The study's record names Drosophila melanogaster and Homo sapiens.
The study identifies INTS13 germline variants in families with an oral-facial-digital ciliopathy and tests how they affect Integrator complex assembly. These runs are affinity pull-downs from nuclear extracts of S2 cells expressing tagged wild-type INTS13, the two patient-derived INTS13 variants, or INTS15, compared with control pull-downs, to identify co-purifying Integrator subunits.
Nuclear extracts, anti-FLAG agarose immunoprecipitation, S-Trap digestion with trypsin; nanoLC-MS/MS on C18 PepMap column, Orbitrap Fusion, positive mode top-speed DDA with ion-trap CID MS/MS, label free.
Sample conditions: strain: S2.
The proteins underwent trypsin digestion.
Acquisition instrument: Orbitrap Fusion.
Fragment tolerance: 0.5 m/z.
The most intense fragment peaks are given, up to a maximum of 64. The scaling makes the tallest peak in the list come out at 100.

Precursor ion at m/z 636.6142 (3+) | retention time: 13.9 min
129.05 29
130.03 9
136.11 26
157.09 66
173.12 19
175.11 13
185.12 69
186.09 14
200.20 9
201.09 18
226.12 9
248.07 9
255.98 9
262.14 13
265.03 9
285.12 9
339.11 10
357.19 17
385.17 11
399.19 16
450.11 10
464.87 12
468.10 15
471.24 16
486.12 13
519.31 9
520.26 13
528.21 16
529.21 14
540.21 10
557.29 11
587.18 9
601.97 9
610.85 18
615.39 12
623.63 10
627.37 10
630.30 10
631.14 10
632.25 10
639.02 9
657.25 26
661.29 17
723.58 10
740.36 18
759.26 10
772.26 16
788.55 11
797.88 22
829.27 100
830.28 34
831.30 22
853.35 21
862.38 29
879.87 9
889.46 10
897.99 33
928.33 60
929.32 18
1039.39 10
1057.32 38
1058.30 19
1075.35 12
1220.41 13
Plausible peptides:
* IAEDGTTYEVGDEEHSR [99%]
Modified residues: none; Molecular formula: C78H118N22O34; Monoisotopic mass: 1906.8181 Da; Precursor error: +1.4 ppm; Share of listed intensity explained: 62%; Bond coverage: 16 of 16; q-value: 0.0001
Ion assignments: 136.11: Imm-Y; 157.09: a2 or y1-H2O; 175.11: y1; 185.12: b2; 200.20: y3++; 262.14: y2; 399.19: y3; 464.87: y8++; 486.12: b5; 528.21: y4; 540.21: b10++; 587.18: b6; 610.85: y10++; 657.25: y5; 661.29: y11++; 740.36: y13++; 772.26: y6; 797.88: y14++; 829.27: y7; 830.28: y7 isotope; 862.38: y15++; 897.99: y16++; 928.33: y8; 929.32: y8 isotope; 1039.39: y9-H2O; 1057.32: y9; 1058.30: y9 isotope; 1220.41: y10